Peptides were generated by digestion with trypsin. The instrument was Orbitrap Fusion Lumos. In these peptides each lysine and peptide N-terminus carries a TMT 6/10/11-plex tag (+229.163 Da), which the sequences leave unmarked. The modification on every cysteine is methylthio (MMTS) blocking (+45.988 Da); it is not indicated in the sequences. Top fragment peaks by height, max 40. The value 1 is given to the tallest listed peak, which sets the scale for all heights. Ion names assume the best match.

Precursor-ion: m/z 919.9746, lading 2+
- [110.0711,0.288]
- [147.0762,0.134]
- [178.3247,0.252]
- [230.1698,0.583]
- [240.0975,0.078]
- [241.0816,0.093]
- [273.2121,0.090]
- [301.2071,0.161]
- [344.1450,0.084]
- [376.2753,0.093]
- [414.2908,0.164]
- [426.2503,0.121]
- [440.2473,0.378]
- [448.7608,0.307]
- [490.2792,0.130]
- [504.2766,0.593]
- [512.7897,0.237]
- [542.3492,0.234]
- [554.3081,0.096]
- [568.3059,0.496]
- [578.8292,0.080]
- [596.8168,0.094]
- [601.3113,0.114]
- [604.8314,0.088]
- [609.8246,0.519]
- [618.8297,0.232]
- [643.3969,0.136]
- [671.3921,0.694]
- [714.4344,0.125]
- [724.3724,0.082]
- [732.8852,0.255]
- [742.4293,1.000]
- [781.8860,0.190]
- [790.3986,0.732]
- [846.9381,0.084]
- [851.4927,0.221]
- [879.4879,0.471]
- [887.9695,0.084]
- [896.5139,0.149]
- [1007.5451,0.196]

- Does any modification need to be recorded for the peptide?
  No, none to report.

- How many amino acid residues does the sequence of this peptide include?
  14 residues.

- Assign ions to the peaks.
  immonium H (110.0711), y1 (147.0762), tag ion (230.1698), a1 (273.2121), b1 (301.2071), internal LDD (344.1450), b2 (414.2908), b7 2+ (504.2766), b3 (542.3492), b8 2+ (568.3059), b9-H2O 2+ (609.8246), b9 2+ (618.8297), a4 (643.3969), b4 (671.3921), a5 (714.4344), b11-NH3 2+ (724.3724), b11 2+ (732.8852), b5 (742.4293), b12-NH3 2+ (781.8860), b12 2+ (790.3986), b13 2+ (846.9381), a6 (851.4927), b6 (879.4879), b7 (1007.5451)

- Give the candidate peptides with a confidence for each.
  1) ALQEAHQQTLDDLQ, 99%

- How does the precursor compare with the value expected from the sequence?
  Since the calculated m/z is 919.9759, the error works out to -1.4 ppm.

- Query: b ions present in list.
  b1, b2, b3, b4, b5, b6, b7, b8, b9, b11, b12 and b13.

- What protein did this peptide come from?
  Myosin-2 (Myh2, G3UW82), residues 1005 to 1018 (not unique: other genes encoding it, 4).